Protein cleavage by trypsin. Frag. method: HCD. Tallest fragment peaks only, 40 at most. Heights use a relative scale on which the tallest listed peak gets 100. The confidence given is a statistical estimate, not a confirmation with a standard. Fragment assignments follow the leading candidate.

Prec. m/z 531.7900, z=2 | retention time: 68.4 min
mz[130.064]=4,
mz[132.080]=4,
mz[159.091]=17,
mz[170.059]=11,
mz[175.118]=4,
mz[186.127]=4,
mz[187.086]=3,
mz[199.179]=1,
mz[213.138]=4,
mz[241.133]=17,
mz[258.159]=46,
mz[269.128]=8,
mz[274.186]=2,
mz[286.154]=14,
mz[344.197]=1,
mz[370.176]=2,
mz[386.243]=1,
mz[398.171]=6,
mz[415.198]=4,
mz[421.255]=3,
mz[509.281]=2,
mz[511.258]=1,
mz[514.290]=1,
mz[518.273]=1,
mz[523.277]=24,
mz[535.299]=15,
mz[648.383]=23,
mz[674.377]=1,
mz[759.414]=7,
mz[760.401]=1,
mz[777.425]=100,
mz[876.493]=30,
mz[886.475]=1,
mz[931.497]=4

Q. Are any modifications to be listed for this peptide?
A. No, there is none to report.

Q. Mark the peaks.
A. [(175.118, "y1"), (274.186, "y2"), (421.255, "y3"), (535.299, "y4"), (648.383, "y5"), (777.425, "y6"), (876.493, "y7"), (286.154, "b2"), (415.198, "b3"), (518.273, "y4-NH3"), (759.414, "y6-H2O"), (760.401, "y6-NH3"), (258.159, "a2"), (523.277, "prec-NH3++"), (159.091, "imm W")]

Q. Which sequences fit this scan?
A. WVEINFVR
Posterior probability: 0.99

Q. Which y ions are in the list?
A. y1, y2, y3, y4, y5, y6 and y7.

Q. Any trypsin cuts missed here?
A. No missed cleavages.